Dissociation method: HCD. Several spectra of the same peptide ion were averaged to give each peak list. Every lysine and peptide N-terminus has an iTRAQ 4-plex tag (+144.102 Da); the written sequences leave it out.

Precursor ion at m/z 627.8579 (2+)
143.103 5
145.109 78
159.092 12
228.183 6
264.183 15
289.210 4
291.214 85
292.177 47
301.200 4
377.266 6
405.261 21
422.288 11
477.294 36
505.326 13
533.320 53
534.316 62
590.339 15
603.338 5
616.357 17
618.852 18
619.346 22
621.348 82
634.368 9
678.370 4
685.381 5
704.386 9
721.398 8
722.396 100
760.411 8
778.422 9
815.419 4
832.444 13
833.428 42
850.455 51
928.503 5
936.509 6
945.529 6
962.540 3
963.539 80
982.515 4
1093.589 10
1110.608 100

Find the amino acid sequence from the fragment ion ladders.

The precursor's neutral mass is 1253.701 Da, given m/z 627.8579 and charge 2+.

y series from the C-terminal end, starting value H2O + H+ (19.018):
y1 291.214: +272.196 = K(+144.10)
y2 477.294: +186.080 = W
y3 534.316: +57.022 = G
y4 621.348: +87.032 = S
y5 722.396: +101.048 = T
y6 850.455: +128.059 = Q
y7 963.539: +113.084 = L/I
From the final y ion to the full peptide (MH+): 291.17 = F with the terminal +144.10

b series, N-terminal residue first, counted from a proton (1.007):
b1 292.177: +291.170 = F with the terminal +144.10
b2 405.261: +113.084 = L/I
b3 533.320: +128.059 = Q
b4 634.368: +101.048 = T
b5 721.398: +87.030 = S
b6 778.422: +57.024 = G
From: last b ion; to: whole peptide (MH+ - H2O); difference: 458.28 = a gap that could be K(+144.10) + W

Spectrum assigned to FLQTSGWK (calc. 1253.701 Da). The masses do not tell L from I, so that choice is not read from the ladders.

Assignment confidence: high, 99%
Peak assignments:
  145.109 intact tag
  159.092 W immonium
  264.183 a1
  291.214 y1
  292.177 b1
  377.266 a2
  405.261 b2
  477.294 y2
  505.326 a3
  533.320 b3
  534.316 y3
  603.338 y4-H2O
  616.357 b4-H2O
  618.852 precursor-H2O(2+)
  619.346 precursor-NH3(2+)
  621.348 y4
  634.368 b4
  721.398 b5
  722.396 y5
  760.411 b6-H2O
  778.422 b6
  832.444 y6-H2O
  833.428 y6-NH3
  850.455 y6
  945.529 y7-H2O
  963.539 y7